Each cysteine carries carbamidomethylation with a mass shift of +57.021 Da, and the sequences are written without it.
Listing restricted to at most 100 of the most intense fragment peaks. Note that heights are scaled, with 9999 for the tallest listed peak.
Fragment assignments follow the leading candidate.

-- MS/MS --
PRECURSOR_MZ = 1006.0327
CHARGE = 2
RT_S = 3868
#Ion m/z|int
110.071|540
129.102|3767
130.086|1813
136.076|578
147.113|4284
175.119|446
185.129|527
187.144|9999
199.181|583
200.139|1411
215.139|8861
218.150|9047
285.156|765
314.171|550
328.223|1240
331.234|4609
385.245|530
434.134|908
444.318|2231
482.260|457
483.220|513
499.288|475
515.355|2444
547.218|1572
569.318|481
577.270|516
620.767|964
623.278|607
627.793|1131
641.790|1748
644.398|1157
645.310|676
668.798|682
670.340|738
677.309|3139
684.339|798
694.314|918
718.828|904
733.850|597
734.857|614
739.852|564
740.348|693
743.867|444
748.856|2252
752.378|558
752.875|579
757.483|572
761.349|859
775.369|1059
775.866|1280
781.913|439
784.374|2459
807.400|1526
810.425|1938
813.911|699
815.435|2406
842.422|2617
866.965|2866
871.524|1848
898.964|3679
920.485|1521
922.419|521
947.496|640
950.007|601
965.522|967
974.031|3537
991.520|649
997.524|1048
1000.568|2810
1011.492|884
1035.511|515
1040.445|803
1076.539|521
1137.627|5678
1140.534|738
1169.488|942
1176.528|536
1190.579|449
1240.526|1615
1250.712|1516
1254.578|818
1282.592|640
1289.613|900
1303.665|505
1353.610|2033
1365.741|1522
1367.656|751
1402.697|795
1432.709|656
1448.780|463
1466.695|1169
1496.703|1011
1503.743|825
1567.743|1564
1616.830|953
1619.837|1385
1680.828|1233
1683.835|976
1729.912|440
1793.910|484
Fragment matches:
y_1	147.113
y_2	218.150
y_3	331.234
y_4	444.318
y_5	515.355
y_6	644.398
y_7	757.483
y_8	871.524
y_9	1000.568
y_10	1137.627
y_10^2	569.318
y_11	1250.712
y_12	1365.741
y_14^2	813.911
y_15	1683.835
y_15^2	842.422
y_16^2	898.964
b_2	215.139
b_3	328.223
b_4	385.245
b_5	499.288
b_7	761.349
b_9	1011.492
b_10	1140.534
b_11	1254.578
b_11^2	627.793
b_12	1367.656
b_12^2	684.339
b_13	1496.703
b_13^2	748.856
b_14	1567.743
b_14^2	784.374
b_15	1680.828
b_16	1793.910
y_1-H2O	129.102
y_1-NH3	130.086
y_2-H2O	200.139
y_13-CH4SO	1448.780
y_14-CH4SO^2	781.913
y_15-CH4SO	1619.837
y_15-CH4SO^2	810.425
y_16-CH4SO^2	866.965
b_5-NH3	482.260
b_9-CH4SO	947.496
b_10-CH4SO	1076.539
b_11-CH4SO	1190.579
b_12-CH4SO	1303.665
b_13-CH4SO	1432.709
b_13-H2O^2	739.852
b_13-NH3^2	740.348
b_14-CH4SO	1503.743
b_14-H2O^2	775.369
b_14-NH3^2	775.866
b_15-CH4SO	1616.830
b_16-CH4SO	1729.912
a_2	187.144
precursor-CH4SO^2	974.031
precursor-NH3^2	997.524
int. AL	185.129
int. IGN	285.156
int. LEA	314.171
int. GNM(ox)D	434.134
H immonium	110.071
Best candidate: TIIGNM(ox)DIHENLEALIAK
Match probability: 0.75
Could also be: TIIGNM(ox)DIHENLEALLAK (0.20)

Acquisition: The digestion used trypsin. Recorded with HCD fragmentation (instrument: Orbitrap Exploris 480).